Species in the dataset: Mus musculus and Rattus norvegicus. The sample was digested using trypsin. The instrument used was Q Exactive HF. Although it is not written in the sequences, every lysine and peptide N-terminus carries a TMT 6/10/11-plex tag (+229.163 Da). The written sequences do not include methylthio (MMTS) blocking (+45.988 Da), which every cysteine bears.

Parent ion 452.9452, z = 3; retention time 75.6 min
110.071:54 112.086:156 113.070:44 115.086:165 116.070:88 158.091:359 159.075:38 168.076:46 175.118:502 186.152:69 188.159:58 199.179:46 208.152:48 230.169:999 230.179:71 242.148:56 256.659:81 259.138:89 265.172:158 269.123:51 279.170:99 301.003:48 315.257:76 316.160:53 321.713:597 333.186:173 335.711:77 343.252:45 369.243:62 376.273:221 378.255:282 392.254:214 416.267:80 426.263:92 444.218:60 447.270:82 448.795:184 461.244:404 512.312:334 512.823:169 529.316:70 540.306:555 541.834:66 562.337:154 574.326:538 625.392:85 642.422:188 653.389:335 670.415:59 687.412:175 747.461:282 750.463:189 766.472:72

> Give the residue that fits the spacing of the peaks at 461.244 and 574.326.
With a residue mass of 113.084, leucine or isoleucine (L/I) matches the gap of 113.082.

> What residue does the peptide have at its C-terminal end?
Arginine, i.e. R.

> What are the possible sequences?
- RGNLLLQGTR	99%

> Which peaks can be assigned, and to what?
tag ion at 230.169 | b3-NH3 at 540.306 | y5 at 574.326 | y1 at 175.118 | y4 at 461.244 | y1-NH3 at 158.091 | b4-NH3 at 653.389 | b5²⁺ at 392.254 | a4 at 642.422 | b6²⁺ at 448.795 | y6 at 687.412 | y3 at 333.186 | b7²⁺ at 512.823 | R-NH3 immonium at 112.086 | b3²⁺ at 279.170 | b2-NH3 at 426.263 | y2-NH3 at 259.138 | precursor-NH3³⁺ at 447.270 | b4²⁺ at 335.711 | b5-NH3 at 766.472 | y4-NH3 at 444.218 | b4 at 670.415 | internal LQ at 242.148 | y3-NH3 at 316.160 | internal GT at 159.075